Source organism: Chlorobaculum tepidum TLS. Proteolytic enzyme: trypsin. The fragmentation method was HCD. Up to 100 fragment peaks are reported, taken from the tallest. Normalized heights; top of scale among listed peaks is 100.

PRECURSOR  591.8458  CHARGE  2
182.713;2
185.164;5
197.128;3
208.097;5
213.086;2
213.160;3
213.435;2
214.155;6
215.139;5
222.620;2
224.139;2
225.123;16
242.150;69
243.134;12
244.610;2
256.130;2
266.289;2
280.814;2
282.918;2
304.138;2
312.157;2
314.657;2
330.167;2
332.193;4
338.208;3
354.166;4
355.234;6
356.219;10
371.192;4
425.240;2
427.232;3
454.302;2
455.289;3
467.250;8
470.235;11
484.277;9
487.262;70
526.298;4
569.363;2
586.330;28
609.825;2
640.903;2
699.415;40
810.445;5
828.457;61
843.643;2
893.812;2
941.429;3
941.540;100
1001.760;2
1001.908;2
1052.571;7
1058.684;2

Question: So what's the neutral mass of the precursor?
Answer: 1181.677 Da, obtained as 2 × (m/z − 1.00728).

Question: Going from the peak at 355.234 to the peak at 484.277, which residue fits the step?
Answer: Gap: 129.043 | Match: glutamate (E) | Residue mass: 129.043

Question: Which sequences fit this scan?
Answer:
  LQIELVPASGR (prob. 99%)

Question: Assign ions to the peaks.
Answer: y5 487.262; y6 586.330; y7 699.415; y8 828.457; y9 941.540; b2 242.150; b3 355.234; b4 484.277; y5-NH3 470.235; y8-H2O 810.445; y10-NH3 1052.571; y10-H2O++ 526.298; b2-H2O 224.139; b2-NH3 225.123; b3-NH3 338.208; b4-NH3 467.250; a2 214.155; internal LV-CO 185.164; internal VP 197.128; internal LV 213.160; internal IE-CO 215.139; internal IE 243.134; internal PAS 256.130; internal IEL 356.219; internal QIE 371.192; internal IELV 455.289

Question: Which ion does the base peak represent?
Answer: m/z 941.540 is y9: the last 9 residues (IELVPASGR), charge 1+.